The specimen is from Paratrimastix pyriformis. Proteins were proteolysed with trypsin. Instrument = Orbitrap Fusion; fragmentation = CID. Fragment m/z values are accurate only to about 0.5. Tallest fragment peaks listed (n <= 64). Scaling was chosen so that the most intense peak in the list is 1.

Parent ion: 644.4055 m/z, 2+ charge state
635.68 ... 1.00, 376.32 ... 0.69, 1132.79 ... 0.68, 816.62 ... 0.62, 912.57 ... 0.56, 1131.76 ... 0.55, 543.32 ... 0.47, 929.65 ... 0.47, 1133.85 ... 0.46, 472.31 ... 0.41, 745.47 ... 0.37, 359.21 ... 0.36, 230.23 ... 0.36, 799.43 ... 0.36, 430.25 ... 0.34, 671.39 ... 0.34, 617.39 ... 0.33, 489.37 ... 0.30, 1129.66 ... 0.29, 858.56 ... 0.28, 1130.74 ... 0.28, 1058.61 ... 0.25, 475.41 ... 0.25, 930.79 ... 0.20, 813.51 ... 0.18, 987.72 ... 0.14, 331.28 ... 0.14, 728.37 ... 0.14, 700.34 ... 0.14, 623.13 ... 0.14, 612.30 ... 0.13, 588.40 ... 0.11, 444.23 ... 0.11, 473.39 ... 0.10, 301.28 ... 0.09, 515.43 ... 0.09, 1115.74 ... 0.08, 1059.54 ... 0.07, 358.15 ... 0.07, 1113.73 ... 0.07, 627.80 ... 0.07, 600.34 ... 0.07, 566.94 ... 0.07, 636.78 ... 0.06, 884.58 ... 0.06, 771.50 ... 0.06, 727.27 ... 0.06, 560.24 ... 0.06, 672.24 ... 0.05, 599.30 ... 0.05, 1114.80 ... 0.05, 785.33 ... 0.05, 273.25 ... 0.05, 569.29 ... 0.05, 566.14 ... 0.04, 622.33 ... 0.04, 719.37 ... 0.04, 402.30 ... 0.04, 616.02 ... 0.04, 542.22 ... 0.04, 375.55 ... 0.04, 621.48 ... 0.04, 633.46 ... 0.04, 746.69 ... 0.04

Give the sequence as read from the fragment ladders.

Taking the precursor at m/z 644.4055 with its charge of 2+, we get a neutral mass of 1286.796 Da.

y series, reading in from the C-terminus, initial value water plus a proton (19.018):
y1 376.32: +357.30 = K(+229.16)
y2 489.37: +113.05 = L/I
y3 617.39: +128.02 = Q
y4 745.47: +128.08 = Q
y5 858.56: +113.09 = L/I
y6 929.65: +71.09 = A
Step from the last y ion to MH+: 358.15 = E with the terminal +229.16

b series | from N-terminus | start H+ (1.007):
b1 359.21: +358.20 = E with the terminal +229.16
b2 430.25: +71.04 = A
b3 543.32: +113.07 = L/I
b4 671.39: +128.07 = Q
b5 799.43: +128.04 = Q
b6 912.57: +113.14 = L/I
Step from the last b ion to MH+ less water: 357.22 = K(+229.16)

For the matched peptide, [+229.1629]-EALQQLK[+229.1629], the calculated mass is 1286.796 Da. Note that the steps do not separate L from I.

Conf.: 0.99
Explained peaks: 376.32 y1 | 489.37 y2 | 617.39 y3 | 745.47 y4 | 858.56 y5 | 929.65 y6 | 359.21 b1 | 430.25 b2 | 543.32 b3 | 671.39 b4 | 799.43 b5 | 912.57 b6 | 472.31 y2-NH3 | 600.34 y3-NH3 | 728.37 y4-NH3 | 331.28 a1 | 402.30 a2 | 515.43 a3 | 771.50 a5 | 884.58 a6 | 635.68 p-H2O²⁺ | 473.39 y2-NH3+i | 672.24 b4+i | 930.79 y6+i